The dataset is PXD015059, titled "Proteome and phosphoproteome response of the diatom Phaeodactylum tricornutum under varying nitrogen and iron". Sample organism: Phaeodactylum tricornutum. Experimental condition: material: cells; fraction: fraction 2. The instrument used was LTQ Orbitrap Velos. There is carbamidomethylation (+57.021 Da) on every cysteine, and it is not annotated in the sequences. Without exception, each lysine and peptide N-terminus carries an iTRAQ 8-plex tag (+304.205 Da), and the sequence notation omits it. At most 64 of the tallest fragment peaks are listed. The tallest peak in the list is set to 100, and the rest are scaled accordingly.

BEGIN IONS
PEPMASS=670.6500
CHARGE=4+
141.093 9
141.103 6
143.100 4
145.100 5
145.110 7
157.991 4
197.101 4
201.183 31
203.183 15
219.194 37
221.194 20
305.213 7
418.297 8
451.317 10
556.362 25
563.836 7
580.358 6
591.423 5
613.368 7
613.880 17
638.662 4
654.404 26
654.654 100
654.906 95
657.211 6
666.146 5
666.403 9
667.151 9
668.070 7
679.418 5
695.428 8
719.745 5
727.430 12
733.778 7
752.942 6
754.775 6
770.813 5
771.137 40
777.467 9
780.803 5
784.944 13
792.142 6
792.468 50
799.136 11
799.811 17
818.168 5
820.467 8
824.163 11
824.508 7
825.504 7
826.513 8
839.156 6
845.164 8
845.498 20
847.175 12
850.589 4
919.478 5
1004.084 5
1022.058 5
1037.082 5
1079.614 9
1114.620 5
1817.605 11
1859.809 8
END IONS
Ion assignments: tag ion at 305.213; b1 at 418.297; y1 at 451.317; y4 2+ at 556.362; b4 2+ at 563.836; y2 at 580.358; b5 2+ at 613.368; y5 2+ at 613.880; p-CH4SO 4+ at 654.654; p-CH4SO 4+ isotope at 654.906; p-H2O 4+ at 666.146; p-NH3 4+ at 666.403; y3 at 679.418; b7 2+ at 727.430; y11 3+ at 754.775; y8 2+ at 777.467; b8 2+ at 784.944
Peptide: LM[+15.9949]KEVLDDKVEK
Estimated probability: 0.99
Alternative assignments: none in contention
Modified residues: oxidation on M2
Elemental formula: C91[13C]28H207N27[15N]4O34S
Calculated monoisotopic mass: 2678.5963 Da
Intensity explained: 40%
Bonds covered: 8 of 11
Neutral mass: 2678.571 Da
Residues whose order the peaks leave open: M2-E4, L6-D7